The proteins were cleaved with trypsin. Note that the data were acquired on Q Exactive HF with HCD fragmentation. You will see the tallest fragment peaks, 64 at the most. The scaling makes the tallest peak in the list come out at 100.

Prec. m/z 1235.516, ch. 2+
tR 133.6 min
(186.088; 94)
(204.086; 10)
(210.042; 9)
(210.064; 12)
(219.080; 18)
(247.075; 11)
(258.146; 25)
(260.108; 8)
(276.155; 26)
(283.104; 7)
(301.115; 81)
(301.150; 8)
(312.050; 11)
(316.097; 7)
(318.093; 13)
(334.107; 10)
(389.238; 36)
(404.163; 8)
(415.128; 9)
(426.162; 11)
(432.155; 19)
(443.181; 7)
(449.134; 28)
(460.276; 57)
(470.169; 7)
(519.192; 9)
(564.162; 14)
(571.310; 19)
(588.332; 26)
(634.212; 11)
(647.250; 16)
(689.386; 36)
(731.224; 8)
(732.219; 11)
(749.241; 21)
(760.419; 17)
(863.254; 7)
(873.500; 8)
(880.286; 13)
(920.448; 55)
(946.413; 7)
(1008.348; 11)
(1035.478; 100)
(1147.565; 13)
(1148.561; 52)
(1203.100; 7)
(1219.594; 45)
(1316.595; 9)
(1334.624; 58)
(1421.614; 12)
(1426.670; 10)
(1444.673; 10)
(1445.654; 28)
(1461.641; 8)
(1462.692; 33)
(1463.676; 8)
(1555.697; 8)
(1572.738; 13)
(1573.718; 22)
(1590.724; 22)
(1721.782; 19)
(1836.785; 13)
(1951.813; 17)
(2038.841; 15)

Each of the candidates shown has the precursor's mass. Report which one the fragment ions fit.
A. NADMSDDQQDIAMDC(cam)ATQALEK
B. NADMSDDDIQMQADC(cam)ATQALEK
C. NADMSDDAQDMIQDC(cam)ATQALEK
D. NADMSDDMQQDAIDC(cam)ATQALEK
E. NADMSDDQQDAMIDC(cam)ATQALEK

The answer is D.

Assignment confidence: near certain, 99%
Annotated peaks: 276.155 -> y(2), 389.238 -> y(3), 460.276 -> y(4), 588.332 -> y(5), 689.386 -> y(6), 760.419 -> y(7), 920.448 -> y(8), 1035.478 -> y(9), 1148.561 -> y(10), 1219.594 -> y(11), 1334.624 -> y(12), 1462.692 -> y(13), 1590.724 -> y(14), 1721.782 -> y(15), 1836.785 -> y(16), 1951.813 -> y(17), 2038.841 -> y(18), 186.088 -> b(2), 301.115 -> b(3), 432.155 -> b(4), 519.192 -> b(5), 634.212 -> b(6), 749.241 -> b(7), 880.286 -> b(8), 1008.348 -> b(9), 258.146 -> y(2)-H2O, 571.310 -> y(5)-NH3, 1316.595 -> y(12)-H2O, 1444.673 -> y(13)-H2O, 1445.654 -> y(13)-NH3, 1572.738 -> y(14)-H2O, 1573.718 -> y(14)-NH3, 283.104 -> b(3)-H2O, 415.128 -> b(4)-NH3, 731.224 -> b(7)-H2O, 732.219 -> b(7)-NH3, 863.254 -> b(8)-NH3, 219.080 -> internal-MS, 247.075 -> internal-DM, 260.108 -> internal-MQ, 301.150 -> internal-ATQ, 316.097 -> internal-DMS-H2O, 318.093 -> internal-SDD, 334.107 -> internal-DMS, 449.134 -> internal-DMSD